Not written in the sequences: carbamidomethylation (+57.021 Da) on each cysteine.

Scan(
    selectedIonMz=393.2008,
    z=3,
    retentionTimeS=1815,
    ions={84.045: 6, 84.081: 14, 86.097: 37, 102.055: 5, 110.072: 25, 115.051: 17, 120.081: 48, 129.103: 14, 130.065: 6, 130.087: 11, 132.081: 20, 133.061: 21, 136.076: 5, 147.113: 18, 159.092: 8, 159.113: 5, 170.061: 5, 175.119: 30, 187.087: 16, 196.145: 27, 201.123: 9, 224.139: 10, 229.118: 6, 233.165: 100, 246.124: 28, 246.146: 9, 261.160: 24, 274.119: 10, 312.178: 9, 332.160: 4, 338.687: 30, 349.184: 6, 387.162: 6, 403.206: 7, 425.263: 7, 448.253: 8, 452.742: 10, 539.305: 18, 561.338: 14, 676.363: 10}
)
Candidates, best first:
- SWVEHNIHR (confident)
Modifications: none | Explained intensity: 36% | Backbone bonds with an ion: 7 of 8 | Protein match: Ectopic P granules protein 3 (epg-3, Q9XWU8) | Residues: 261-269 | Protein's organism: Caenorhabditis elegans | Observed mass: 1176.581 Da | Order not shown by the fragments: S1-W2
Labelled peaks: 84.045 (immonium E-H2O), 86.097 (immonium L/I), 102.055 (immonium E), 110.072 (immonium H), 159.092 (immonium W), 175.119 (y1), 246.124 (a2), 274.119 (b2), 312.178 (y2), 338.687 (y5++), 403.206 (y6++), 425.263 (y3), 452.742 (y7++), 539.305 (y4), 676.363 (y5)

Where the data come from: The study's record names Caenorhabditis elegans and Homo sapiens. Proteolysis: trypsin. Instrument and fragmentation method: Q Exactive HF, HCD.